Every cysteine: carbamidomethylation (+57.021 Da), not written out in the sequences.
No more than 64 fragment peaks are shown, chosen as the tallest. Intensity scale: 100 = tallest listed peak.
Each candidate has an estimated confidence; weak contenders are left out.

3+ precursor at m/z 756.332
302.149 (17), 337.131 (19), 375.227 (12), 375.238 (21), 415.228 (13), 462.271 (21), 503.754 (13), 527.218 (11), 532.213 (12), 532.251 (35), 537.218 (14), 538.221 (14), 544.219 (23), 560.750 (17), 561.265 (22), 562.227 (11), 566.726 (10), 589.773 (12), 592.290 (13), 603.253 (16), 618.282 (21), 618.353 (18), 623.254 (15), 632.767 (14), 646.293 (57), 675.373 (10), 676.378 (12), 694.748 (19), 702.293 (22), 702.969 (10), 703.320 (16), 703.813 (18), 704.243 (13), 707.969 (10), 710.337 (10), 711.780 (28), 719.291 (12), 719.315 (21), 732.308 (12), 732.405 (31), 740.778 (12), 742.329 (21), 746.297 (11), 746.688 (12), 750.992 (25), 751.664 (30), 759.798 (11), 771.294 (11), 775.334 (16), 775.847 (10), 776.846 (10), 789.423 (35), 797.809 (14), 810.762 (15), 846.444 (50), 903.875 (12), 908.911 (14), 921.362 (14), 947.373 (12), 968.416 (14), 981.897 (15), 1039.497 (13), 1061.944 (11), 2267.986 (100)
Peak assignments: 375.24 [y3] | 462.27 [y4] | 532.25 [y12 2+] | 537.22 [b12-NH3 2+] | 544.22 [b5-H2O] | 562.23 [b5] | 618.35 [y6] | 646.29 [y16 2+] | 675.37 [y7] | 703.32 [y18 2+] | 732.41 [y8] | 759.80 [b18-NH3 2+] | 775.33 [y20 2+] | 789.42 [y9] | 846.44 [y10] | 981.90 [b24-NH3 2+]
Proposed peptides:
1. HYSSSRSGGGGGGGGCGGGGGVSSLR - 90%
Chemical formula: C87H139N35O35S
Calculated mass: 2265.9894 Da
Bonds covered: 12 of 25
Source protein: Keratin, type I cytoskeletal 10 (KRT10, P13645)
Protein positions: 10-35
Measured neutral mass: 2265.974 Da

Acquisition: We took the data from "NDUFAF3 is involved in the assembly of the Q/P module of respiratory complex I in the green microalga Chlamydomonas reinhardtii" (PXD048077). The sample under study is from Chlamydomonas reinhardtii. Conditions of this sample: material: purified mitochondria; extract: immunoprecipitation eluate. The enzyme used for digestion was trypsin. The spectra were recorded on Q Exactive.